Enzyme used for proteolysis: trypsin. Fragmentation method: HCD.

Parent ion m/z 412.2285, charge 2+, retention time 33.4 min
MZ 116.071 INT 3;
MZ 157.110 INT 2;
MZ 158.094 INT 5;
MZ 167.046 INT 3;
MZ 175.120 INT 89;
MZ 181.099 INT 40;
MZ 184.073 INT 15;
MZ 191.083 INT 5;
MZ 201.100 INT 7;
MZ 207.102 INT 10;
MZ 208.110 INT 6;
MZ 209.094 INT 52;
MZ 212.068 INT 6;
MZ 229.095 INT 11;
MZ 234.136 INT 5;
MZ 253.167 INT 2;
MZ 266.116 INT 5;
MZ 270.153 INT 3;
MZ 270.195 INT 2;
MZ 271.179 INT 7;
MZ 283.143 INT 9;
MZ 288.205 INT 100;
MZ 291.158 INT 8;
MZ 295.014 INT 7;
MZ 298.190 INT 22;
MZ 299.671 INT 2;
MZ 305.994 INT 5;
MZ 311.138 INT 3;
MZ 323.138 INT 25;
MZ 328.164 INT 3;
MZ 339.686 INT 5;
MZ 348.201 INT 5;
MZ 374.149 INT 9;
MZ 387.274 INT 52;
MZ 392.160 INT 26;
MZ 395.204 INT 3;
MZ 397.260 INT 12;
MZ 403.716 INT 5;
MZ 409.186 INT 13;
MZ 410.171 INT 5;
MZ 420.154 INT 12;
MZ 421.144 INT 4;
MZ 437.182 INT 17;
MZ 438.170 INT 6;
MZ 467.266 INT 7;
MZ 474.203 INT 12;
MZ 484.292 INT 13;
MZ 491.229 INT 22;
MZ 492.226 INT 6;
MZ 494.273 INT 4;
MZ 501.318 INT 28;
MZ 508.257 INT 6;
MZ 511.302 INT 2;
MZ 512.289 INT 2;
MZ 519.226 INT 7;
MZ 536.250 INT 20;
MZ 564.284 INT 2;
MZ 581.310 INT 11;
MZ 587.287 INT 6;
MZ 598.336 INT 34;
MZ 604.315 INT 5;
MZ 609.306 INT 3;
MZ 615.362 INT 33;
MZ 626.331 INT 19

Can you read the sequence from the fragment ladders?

Taking the precursor at m/z 412.2285 with its charge of 2+, we get a neutral mass of 822.442 Da.

Take water plus a proton (19.018) as the start and read the y series from the C-terminus:
y1 175.120: +156.102 = R
y2 288.205: +113.085 = L/I
y3 387.274: +99.069 = V
y4 501.318: +114.044 = N
y5 615.362: +114.044 = N
Difference between MH+ and the last y ion: 208.09 = a gap that could be A + H

b fragments, read from the N-terminus, starting with one proton (1.007):
b2 209.094: +208.087 = a gap that could be A + H
b3 323.138: +114.044 = N
b4 437.182: +114.044 = N
b5 536.250: +99.068 = V
Gap between the last b ion and the whole peptide (MH+, less water): 269.19 = a gap that could be L/I + R

Putting the steps together: [208.087]NNVLR. This is not a full sequence. L is written for L/I.

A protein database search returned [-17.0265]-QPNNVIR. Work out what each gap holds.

[-17.0265]-QP weighs 208.085, for the gap of 208.087.
Total: 822.435 Da calculated, 822.442 Da from the precursor.

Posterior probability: 0.99
Peak identities: y(1)-H2O at 157.11, y(1)-NH3 at 158.09, y(1) at 175.12, a(2) at 181.10, b(2)-H2O at 191.08, NN-CO internal at 201.10, b(2) at 209.09, NN internal at 229.10, y(2)-H2O at 270.20, y(2)-NH3 at 271.18, y(2) at 288.21, y(5)-NH3^2+ at 299.67, b(3) at 323.14, NNV internal at 328.16, y(6)-NH3^2+ at 348.20, y(3) at 387.27, p-NH3^2+ at 403.72, a(4) at 409.19, b(4)-NH3 at 420.15, b(4) at 437.18, y(4)-NH3 at 484.29, y(4) at 501.32, a(5) at 508.26, b(5)-NH3 at 519.23, b(5) at 536.25, y(5)-NH3 at 598.34, y(5) at 615.36